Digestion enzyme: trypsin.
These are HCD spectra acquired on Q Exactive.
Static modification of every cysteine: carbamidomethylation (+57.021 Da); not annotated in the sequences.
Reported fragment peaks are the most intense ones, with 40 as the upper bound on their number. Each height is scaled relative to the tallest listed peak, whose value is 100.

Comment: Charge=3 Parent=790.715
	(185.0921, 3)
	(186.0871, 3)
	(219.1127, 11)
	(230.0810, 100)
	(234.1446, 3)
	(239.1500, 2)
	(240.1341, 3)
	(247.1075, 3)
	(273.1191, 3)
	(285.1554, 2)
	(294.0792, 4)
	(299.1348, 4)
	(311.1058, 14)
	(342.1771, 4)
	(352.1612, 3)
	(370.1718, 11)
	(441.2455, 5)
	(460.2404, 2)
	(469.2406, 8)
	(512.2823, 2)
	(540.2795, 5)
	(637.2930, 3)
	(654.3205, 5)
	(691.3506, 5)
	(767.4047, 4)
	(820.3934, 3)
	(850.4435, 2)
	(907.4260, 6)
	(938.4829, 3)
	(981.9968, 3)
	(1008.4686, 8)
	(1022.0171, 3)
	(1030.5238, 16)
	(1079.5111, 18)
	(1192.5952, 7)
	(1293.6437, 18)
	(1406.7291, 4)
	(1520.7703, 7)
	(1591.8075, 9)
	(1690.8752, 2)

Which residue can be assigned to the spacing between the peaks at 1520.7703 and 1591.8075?
The distance between the peaks is 71.0372, which fits the residue mass of alanine (A), 71.0371.

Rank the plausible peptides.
{"YM(+15.99)PSGGAVANITIATSESWRDK": "strong, 90%"}

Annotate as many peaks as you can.
186.0871 → int(GGA)
247.1075 → b2-CH4SO
273.1191 → int(SGGA)
285.1554 → int(VAN)
299.1348 → int(PSGG)
311.1058 → b2
370.1718 → int(PSGGA)
469.2406 → int(PSGGAV)
691.3506 → y5
820.3934 → y6
907.4260 → y7
938.4829 → y18 2+
981.9968 → y19 2+
1008.4686 → y8
1022.0171 → y20-NH3 2+
1030.5238 → y20 2+
1079.5111 → y9
1192.5952 → y10
1293.6437 → y11
1406.7291 → y12
1520.7703 → y13
1591.8075 → y14
1690.8752 → y15

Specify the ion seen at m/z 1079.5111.
It is y9 at m/z 1079.5111: the last 9 residues (ATSESWRDK), charge 1+.